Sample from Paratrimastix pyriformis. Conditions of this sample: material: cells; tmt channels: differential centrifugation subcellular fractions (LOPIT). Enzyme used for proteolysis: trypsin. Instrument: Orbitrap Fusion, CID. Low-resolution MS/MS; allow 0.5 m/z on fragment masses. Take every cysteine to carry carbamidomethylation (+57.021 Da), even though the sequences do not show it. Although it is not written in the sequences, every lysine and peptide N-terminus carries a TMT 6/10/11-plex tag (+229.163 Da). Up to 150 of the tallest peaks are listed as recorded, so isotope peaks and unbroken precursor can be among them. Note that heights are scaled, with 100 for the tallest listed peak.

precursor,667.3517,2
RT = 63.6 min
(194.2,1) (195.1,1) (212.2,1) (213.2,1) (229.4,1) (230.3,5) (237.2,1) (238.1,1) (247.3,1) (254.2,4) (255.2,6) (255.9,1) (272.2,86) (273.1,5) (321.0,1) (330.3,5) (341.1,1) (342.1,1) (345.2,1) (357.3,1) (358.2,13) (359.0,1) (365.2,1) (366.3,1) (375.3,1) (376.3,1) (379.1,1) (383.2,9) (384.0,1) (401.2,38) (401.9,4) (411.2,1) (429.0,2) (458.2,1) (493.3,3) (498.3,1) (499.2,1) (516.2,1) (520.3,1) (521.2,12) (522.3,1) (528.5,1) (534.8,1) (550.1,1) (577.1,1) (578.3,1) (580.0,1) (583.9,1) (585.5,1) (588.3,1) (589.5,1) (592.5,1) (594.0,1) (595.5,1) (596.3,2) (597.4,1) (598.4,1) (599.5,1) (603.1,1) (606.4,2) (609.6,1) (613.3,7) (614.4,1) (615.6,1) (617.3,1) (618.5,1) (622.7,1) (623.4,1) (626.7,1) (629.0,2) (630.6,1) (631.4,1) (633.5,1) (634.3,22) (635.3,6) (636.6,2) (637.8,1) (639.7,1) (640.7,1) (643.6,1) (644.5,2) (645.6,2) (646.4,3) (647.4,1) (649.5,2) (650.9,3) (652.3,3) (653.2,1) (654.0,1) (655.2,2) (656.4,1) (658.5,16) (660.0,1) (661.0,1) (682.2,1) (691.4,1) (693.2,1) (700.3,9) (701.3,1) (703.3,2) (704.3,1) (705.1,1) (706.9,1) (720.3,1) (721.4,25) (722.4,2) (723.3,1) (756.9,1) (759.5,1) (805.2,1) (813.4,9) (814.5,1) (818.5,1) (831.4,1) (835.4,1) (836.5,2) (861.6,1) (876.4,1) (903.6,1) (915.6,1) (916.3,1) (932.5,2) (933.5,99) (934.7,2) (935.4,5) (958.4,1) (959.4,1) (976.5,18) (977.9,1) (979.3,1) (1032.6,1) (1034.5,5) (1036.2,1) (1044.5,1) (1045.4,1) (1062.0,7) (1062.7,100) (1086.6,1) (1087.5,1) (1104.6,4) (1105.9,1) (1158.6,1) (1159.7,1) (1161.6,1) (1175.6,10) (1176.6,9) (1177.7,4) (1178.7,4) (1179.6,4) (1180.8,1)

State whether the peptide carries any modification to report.
Modifications to report: none.

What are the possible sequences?
QYLSPDEPR (99%)

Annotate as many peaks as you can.
y(2)-H2O+ (254.2), y(2)-NH3+ (255.2), y(2)+ (272.2), a(1)+ (330.3), b(1)+ (358.2), y(3)-H2O+ (383.2), y(3)+ (401.2), a(2)+ (493.3), b(2)+ (521.2), b(2)+ M+1 (522.3), a(3)+ (606.4), y(5)+ (613.3), y(5)+ M+1 (614.4), b(3)+ (634.3), b(3)+ M+1 (635.3), p-H2O++ (658.5), y(6)+ (700.3), y(6)+ M+1 (701.3), b(4)+ (721.4), b(4)+ M+1 (722.4), y(7)+ (813.4), y(7)+ M+1 (814.5), b(6)+ (933.5), y(8)+ (976.5), a(7)+ (1034.5), b(7)+ (1062.7)

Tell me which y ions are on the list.
y2, y3, y5, y6, y7 and y8.

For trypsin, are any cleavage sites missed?
There are none.

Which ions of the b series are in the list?
b1, b2, b3, b4, b6 and b7.